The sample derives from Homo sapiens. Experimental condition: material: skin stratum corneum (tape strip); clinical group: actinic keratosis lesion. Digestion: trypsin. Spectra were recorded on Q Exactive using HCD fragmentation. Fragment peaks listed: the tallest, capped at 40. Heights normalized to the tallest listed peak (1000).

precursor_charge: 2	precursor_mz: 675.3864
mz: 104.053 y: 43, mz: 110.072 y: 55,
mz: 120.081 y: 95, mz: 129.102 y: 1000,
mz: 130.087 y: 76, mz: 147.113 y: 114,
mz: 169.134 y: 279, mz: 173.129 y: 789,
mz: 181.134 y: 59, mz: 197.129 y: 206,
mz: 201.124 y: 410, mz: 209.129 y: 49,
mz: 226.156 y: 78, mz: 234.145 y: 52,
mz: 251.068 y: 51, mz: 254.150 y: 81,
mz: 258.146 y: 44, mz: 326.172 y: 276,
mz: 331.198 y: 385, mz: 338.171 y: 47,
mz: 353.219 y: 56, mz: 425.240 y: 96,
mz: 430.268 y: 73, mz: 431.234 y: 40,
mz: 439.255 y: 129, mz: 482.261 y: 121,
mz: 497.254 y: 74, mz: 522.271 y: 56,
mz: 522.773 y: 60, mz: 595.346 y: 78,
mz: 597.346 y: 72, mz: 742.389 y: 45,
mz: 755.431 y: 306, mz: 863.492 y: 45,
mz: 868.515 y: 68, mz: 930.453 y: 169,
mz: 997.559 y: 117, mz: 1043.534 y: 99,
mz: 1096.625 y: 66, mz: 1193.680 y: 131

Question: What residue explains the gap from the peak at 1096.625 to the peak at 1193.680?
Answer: gap=97.055; residue=proline (P); residue mass=97.053

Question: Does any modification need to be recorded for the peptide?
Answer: Yes, the peptide carries carbamidomethylation on the N-terminus.

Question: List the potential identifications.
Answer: (+57.02)-VPVELPVEVPSK, 0.90

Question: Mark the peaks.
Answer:
129.102 → a1
331.198 → y3
755.431 → y7
169.134 → int PV-CO
326.172 → int PVE
197.129 → int PV
1193.680 → y11
439.255 → int PVEL
482.261 → b4
997.559 → y9
147.113 → y1
425.240 → int PVEV
254.150 → b2
595.346 → b5
226.156 → a2
130.087 → y1-NH3
430.268 → y4
597.346 → y11^2
868.515 → y8
1096.625 → y10
353.219 → b3
234.145 → y2

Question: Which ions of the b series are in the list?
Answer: b2, b3, b4 and b5.